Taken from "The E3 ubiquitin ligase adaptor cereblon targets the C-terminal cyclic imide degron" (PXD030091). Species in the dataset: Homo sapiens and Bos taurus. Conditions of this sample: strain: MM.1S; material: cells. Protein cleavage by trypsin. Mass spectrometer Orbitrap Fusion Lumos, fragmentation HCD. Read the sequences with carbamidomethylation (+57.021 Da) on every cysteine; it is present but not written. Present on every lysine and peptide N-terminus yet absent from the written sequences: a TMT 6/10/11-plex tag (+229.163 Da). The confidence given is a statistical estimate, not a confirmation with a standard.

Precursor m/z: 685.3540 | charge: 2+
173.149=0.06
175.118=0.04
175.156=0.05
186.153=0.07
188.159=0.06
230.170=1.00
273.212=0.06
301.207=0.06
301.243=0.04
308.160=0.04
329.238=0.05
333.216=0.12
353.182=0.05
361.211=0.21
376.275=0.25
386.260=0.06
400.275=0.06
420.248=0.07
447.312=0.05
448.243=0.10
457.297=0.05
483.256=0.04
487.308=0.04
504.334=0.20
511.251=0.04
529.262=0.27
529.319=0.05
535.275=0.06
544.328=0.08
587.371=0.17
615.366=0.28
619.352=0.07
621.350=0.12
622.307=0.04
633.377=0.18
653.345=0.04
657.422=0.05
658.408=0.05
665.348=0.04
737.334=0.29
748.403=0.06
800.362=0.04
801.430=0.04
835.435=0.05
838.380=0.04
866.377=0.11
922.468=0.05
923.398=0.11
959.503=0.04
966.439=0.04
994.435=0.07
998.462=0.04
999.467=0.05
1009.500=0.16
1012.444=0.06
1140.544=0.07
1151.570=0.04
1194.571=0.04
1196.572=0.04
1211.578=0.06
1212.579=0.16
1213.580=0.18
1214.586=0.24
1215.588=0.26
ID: MSSSDEGAK (99%)
PTMs: only the fixed ones; Protein match: Sialidase-1 (NEU1, Q99519); Position in protein: 99-107; Neutral mass: 1368.693 Da; Order taken from the database: none
Annotated peaks: 230.17 whole tag | 333.22 a1 | 361.21 b1 | 376.28 y1 | 420.25 a2 | 447.31 y2 | 448.24 b2 | 487.31 y3-NH3 | 504.33 y3 | 535.28 b3 | 615.37 y4-H2O | 622.31 b4 | 633.38 y4 | 737.33 b5 | 748.40 y5 | 835.44 y6 | 838.38 a6 | 866.38 b6 | 922.47 y7 | 923.40 b7 | 966.44 a8 | 994.44 b8 | 1009.50 y8